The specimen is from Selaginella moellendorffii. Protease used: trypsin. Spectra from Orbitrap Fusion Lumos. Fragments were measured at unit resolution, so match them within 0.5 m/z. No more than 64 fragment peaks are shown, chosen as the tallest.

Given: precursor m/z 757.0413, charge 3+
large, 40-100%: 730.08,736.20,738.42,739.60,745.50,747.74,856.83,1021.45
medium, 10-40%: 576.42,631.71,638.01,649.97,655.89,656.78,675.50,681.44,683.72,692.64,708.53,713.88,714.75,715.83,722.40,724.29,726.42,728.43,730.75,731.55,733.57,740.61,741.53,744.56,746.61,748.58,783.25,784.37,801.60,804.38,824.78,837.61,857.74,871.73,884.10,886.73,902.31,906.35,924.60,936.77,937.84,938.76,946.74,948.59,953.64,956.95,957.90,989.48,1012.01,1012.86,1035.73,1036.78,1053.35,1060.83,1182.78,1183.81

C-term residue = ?
Residue: lysine (K).

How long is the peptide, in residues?
Number of residues: 19.

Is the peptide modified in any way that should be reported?
Yes. On the peptide: oxidation on M16.

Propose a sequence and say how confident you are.
EVETVFHEFGHALQHM(ox)LTK
Estimated probability: 99%

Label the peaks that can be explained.
* 856.83 = y14^2
* 1021.45 = y17^2
* 956.95 = y16^2
* 906.35 = y15^2
* 656.78 = b11^2
* 692.64 = b12^2
* 576.42 = y10^2
* 649.97 = y11^2

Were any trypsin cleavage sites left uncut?
There are none.

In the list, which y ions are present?
y10, y11, y14, y15, y16 and y17.